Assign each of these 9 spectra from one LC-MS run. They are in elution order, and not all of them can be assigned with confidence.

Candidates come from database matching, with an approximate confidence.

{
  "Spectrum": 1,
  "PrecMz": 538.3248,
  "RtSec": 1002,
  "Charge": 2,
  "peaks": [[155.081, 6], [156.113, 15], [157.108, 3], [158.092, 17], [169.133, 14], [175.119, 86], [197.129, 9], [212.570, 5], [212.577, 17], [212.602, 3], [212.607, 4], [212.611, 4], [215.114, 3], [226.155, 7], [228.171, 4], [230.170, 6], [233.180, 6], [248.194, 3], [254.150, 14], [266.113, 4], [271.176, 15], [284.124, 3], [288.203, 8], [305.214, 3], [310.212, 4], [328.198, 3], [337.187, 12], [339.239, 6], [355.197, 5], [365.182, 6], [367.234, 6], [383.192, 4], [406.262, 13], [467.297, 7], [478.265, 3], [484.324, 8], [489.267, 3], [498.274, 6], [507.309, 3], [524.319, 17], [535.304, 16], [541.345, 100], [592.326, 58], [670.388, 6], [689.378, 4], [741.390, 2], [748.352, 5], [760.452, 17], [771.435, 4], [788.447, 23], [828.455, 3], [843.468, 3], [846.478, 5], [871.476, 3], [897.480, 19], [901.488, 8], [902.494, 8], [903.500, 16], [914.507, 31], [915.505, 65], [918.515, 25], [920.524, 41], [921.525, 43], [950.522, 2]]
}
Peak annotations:
y1 +R: 175.12
y2 +I: 288.20
y4 +PV: 484.32
y5 +G: 541.35
y5++: 271.18
y6 +E: 670.39
b1 +(+304.21)-T: 406.26
b2 +E: 535.30
b3 +G: 592.33
b4 +P: 689.38
b5 +V: 788.45
y1-H2O: 157.11
y1-NH3: 158.09
y4-NH3: 467.30
y5-NH3: 524.32
a2: 507.31
a5: 760.45
internal GP: 155.08
internal PV-CO: 169.13
internal PV: 197.13
internal GPV: 254.15
internal EGP-H2O: 266.11
internal EGP: 284.12
internal PVI: 310.21
internal GPVI: 367.23
internal EGPV: 383.19
intact tag: 305.21
Assignment: (+304.21)-TEGPVIR (0.80)
Observed mass: 1074.635 Da

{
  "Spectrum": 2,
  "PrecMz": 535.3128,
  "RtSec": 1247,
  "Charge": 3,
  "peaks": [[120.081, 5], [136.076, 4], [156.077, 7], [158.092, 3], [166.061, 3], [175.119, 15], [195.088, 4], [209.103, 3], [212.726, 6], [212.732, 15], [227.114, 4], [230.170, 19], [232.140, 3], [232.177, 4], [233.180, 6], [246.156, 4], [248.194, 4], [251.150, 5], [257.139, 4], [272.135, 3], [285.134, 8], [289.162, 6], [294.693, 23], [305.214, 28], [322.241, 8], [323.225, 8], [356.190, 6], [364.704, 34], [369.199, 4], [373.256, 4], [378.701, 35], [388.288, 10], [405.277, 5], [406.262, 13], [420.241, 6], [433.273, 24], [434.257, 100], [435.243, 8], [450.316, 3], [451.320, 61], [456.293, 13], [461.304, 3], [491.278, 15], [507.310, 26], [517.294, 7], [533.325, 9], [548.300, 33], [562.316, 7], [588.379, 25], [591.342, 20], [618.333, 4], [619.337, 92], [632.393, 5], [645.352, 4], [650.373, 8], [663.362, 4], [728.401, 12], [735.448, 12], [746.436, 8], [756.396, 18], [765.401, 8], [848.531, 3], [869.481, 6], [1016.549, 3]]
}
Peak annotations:
y1 +K(+304.21): 451.32
y2 +H: 588.38
y2++: 294.69
y3 +F: 735.45
y4 +L: 848.53
b1 +(+304.21)-E: 434.26
b2 +N: 548.30
b3 +A: 619.34
b4 +H: 756.40
b4++: 378.70
b5 +L: 869.48
b5++: 435.24
b6 +F: 1016.55
a1: 406.26
a3: 591.34
a4: 728.40
internal AH: 209.10
internal HL: 251.15
internal FH-CO: 257.14
internal FH: 285.13
imm(F): 120.08
intact tag: 305.21
Assignment: (+304.21)-ENAHLFHK(+304.21) (0.99)
Molecular formula: C61[13C]14H116N16[15N]4O18; Source protein: Solute carrier organic anion transporter family member 1C1 (Slco1c1, Q9EPZ7); Observed mass: 1602.917 Da

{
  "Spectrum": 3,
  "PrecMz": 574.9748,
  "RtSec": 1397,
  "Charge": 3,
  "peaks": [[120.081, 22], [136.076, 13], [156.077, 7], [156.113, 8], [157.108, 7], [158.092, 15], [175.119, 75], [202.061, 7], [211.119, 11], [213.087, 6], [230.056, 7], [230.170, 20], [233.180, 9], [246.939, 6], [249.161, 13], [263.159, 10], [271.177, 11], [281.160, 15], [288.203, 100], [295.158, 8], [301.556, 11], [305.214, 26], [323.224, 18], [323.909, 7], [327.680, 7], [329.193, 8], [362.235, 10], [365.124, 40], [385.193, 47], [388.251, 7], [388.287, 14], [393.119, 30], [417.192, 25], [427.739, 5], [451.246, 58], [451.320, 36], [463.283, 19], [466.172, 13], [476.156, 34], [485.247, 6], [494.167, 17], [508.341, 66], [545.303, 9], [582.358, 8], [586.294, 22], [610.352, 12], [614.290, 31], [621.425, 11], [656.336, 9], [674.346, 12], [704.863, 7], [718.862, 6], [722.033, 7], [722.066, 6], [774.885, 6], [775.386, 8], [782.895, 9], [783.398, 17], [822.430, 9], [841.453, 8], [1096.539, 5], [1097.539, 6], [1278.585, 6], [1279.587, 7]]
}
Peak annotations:
y1 +R: 175.12
y2 +I: 288.20
y4 +QE: 545.30
y5 +E: 674.35
y7++ +AR: 451.25
b1 +(+304.21)-G: 362.24
b2 +T: 463.28
b3 +F: 610.35
b5 +PD: 822.43
y1-H2O: 157.11
y1-NH3: 158.09
y2-NH3: 271.18
y5-H2O: 656.34
y9-NH3: 1096.54
a3: 582.36
internal AREQ: 485.25
imm(F): 120.08
intact tag: 305.21
y9-NH3 M+1: 1097.54
Assignment: (+304.21)-GTFPDAREQEIR (0.98)
Molecular formula: C68[13C]7H120N20[15N]2O24; Observed mass: 1721.903 Da

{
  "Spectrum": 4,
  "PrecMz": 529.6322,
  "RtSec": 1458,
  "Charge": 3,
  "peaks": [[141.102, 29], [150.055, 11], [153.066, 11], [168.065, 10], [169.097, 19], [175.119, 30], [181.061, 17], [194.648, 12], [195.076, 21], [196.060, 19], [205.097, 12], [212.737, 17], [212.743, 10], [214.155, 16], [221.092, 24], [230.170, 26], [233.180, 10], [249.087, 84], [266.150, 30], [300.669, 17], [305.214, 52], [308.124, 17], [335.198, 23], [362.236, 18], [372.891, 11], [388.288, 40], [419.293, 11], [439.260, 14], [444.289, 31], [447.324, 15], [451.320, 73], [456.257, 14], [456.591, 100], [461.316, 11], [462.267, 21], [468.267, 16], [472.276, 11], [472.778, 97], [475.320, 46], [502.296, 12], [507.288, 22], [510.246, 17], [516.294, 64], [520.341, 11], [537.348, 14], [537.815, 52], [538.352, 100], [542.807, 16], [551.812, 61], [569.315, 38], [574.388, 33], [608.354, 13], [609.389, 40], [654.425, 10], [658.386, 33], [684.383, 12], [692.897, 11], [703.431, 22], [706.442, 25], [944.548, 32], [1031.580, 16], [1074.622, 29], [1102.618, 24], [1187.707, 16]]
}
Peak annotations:
y1 +R: 175.12
y4 +GVH: 468.27
y5 +T: 569.32
b1 +(+304.21)-G: 362.24
b2 +I: 475.32
b3 +V: 574.39
b4 +E: 703.43
a2: 447.32
intact tag: 305.21
Assignment: (+304.21)-GIVEESVTGVHR (0.90)
Molecular formula: C62[13C]7H116N18[15N]2O22; Observed mass: 1585.875 Da

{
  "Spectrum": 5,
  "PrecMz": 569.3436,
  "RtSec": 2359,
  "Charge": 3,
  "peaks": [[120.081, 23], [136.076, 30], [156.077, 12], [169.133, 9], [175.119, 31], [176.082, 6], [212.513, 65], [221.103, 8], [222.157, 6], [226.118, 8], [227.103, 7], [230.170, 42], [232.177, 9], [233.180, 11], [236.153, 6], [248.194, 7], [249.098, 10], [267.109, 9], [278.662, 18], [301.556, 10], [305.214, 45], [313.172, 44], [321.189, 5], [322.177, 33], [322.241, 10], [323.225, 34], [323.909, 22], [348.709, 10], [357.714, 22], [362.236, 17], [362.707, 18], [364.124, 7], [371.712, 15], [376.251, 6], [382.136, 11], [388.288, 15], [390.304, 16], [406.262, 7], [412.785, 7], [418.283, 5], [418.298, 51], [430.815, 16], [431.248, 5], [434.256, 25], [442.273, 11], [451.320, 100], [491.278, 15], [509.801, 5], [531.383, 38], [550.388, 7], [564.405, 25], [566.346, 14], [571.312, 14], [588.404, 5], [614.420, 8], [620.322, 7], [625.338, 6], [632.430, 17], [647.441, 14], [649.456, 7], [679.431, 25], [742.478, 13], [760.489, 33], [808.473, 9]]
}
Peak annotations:
y1 +K(+304.21): 451.32
y2 +V: 550.39
y3 +P: 647.44
b1 +(+304.21)-G: 362.24
b3++ +HG: 278.66
b4++ +S: 322.18
b5++ +V: 371.71
b4-H2O: 625.34
b4-H2O++: 313.17
b5-H2O++: 362.71
imm(F): 120.08
intact tag: 305.21
Assignment: (+304.21)-GHGSVFVAPVK(+304.21) (0.60)
Observed mass: 1705.009 Da

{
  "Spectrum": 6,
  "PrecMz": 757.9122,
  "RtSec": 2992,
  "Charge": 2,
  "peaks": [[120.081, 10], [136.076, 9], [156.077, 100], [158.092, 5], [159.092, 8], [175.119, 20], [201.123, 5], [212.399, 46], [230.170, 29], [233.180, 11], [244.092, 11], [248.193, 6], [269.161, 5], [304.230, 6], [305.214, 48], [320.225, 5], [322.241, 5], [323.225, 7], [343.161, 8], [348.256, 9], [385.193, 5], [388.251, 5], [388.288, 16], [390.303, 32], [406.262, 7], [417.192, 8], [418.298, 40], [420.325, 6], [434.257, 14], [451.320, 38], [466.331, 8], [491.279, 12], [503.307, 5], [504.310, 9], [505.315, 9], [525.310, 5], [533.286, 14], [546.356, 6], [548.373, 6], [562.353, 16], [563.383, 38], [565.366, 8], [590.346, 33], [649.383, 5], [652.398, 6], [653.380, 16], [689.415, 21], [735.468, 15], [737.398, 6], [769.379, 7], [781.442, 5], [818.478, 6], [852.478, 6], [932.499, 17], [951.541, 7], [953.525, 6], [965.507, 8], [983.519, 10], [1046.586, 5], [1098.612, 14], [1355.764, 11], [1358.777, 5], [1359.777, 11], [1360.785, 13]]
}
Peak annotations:
y1 +H: 156.08
y2 +I: 269.16
b1 +(+304.21)-E: 434.26
b2 +G: 491.28
b3 +V: 590.35
b4 +V: 689.42
b6 +QD: 932.50
a1: 406.26
a3: 562.35
internal VQD: 343.16
intact tag: 305.21
Assignment: (+304.21)-EGVVQDLSGGIH (0.99)
Molecular formula: C59[13C]7H108N16[15N]2O22; Source protein: Lactosylceramide alpha-2,3-sialyltransferase (St3gal5, Q68G12); Observed mass: 1513.810 Da

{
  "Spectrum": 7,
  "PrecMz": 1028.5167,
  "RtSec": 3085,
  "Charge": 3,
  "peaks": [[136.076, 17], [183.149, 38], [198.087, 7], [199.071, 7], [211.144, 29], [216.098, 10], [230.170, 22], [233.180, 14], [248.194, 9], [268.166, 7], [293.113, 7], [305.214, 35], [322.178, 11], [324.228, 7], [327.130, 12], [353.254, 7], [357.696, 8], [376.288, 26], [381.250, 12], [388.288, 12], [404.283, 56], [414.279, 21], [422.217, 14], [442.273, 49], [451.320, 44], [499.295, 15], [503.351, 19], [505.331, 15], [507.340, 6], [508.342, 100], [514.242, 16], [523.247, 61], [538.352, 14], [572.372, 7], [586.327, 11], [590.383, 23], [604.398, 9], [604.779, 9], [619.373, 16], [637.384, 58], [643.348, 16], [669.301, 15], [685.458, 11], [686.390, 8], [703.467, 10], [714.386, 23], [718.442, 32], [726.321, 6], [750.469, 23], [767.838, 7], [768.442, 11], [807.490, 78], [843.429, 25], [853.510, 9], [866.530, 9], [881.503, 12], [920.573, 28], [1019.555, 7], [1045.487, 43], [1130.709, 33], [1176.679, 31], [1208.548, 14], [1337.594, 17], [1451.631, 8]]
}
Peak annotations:
y1 +K(+304.21): 451.32
y2 +G: 508.34
y3 +E: 637.38
y4 +L: 750.47
y5 +G: 807.49
y6 +L: 920.57
y8 +PL: 1130.71
b1 +(+304.21)-H: 442.27
b2 +G: 499.30
b3 +S: 586.33
b4 +G: 643.35
b4++: 322.18
b5 +A: 714.39
b5++: 357.70
b6 +E: 843.43
b6++: 422.22
b8 +SD: 1045.49
b8++: 523.25
b9 +Y: 1208.55
b9++: 604.78
b10 +E: 1337.59
b10++: 669.30
b11 +N: 1451.63
b11++: 726.32
y3-H2O: 619.37
b8-H2O++: 514.24
b12-H2O++: 767.84
a1: 414.28
a5: 686.39
internal PL-CO: 183.15
internal NT-H2O: 198.09
internal PL: 211.14
internal NT: 216.10
internal YE: 293.11
internal PLL: 324.23
internal PLLG: 381.25
imm(Y): 136.08
intact tag: 305.21
Assignment: (+304.21)-HGSGAESDYENTQSGEPLLGLEGK(+304.21) (0.99)
Molecular formula: C119[13C]14H209N31[15N]4O48; Source protein: ARF GTPase-activating protein GIT1 (Git1, Q9Z272); Observed mass: 3082.528 Da

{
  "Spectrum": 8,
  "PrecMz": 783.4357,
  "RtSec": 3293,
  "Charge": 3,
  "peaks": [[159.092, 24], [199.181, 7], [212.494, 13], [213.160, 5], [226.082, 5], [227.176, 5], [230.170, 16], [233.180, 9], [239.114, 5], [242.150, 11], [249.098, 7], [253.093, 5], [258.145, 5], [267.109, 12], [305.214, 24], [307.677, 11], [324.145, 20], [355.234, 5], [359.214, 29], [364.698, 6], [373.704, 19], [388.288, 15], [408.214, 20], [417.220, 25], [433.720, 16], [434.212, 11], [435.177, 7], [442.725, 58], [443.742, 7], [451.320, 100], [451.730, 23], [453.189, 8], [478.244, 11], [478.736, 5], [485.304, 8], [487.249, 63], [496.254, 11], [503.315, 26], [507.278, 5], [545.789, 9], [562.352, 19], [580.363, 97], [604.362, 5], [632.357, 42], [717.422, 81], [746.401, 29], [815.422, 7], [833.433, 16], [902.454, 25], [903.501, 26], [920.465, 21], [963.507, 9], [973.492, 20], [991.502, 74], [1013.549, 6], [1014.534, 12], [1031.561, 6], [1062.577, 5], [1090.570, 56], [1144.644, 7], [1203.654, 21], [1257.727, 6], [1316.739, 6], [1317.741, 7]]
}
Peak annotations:
y1 +K(+304.21): 451.32
y10: 1316.74
b4: 746.40
b5 +S: 833.43
y2-NH3: 562.35
y8-H2O: 1144.64
b5-H2O: 815.42
b7-H2O: 1014.53
intact tag: 305.21
y10 M+1: 1317.74
Assignment: (+304.21)-NQQASAQGPQIPGSTQK(+304.21) (0.65)
Observed mass: 2347.285 Da

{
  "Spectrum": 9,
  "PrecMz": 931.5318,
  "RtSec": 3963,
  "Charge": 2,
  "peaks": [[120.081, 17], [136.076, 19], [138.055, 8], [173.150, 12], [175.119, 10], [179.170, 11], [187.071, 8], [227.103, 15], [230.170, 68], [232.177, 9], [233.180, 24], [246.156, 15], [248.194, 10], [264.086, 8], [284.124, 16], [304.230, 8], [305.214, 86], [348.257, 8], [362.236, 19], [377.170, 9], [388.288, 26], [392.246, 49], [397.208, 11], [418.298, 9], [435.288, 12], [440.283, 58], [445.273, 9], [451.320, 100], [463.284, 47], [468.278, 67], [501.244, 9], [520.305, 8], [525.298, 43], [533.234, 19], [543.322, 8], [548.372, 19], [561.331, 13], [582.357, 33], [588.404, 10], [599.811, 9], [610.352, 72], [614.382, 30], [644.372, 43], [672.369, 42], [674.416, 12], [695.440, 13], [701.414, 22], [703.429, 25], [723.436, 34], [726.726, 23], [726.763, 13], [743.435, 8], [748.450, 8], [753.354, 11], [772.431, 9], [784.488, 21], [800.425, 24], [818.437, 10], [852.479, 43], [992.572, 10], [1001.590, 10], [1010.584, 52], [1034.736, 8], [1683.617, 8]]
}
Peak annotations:
y1 +K(+304.21): 451.32
y2 +Y: 614.38
y4 +GL: 784.49
y6 +PE: 1010.58
b1 +(+304.21)-S: 392.25
b2 +A: 463.28
b3 +F: 610.35
b4 +L: 723.44
b5 +E: 852.48
y6-H2O: 992.57
b2-H2O: 445.27
a2: 435.29
a3: 582.36
a4: 695.44
internal PEG: 284.12
internal PEGL: 397.21
imm(F): 120.08
imm(Y): 136.08
intact tag: 305.21
Assignment: (+304.21)-SAFLEPEGLYK(+304.21) (0.95)
Molecular formula: C75[13C]14H138N14[15N]4O24; Source protein: Germinal-center associated nuclear protein (Mcm3ap, A6JKD0); Observed mass: 1861.049 Da

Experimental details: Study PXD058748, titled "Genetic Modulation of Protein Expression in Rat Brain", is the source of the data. The sample was obtained from Rattus norvegicus. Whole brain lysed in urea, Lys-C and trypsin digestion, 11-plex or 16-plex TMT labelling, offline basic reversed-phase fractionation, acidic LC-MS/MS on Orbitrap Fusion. Proteins were cut into peptides with trypsin. Peptides were fragmented with HCD and the spectra were recorded on Orbitrap Fusion.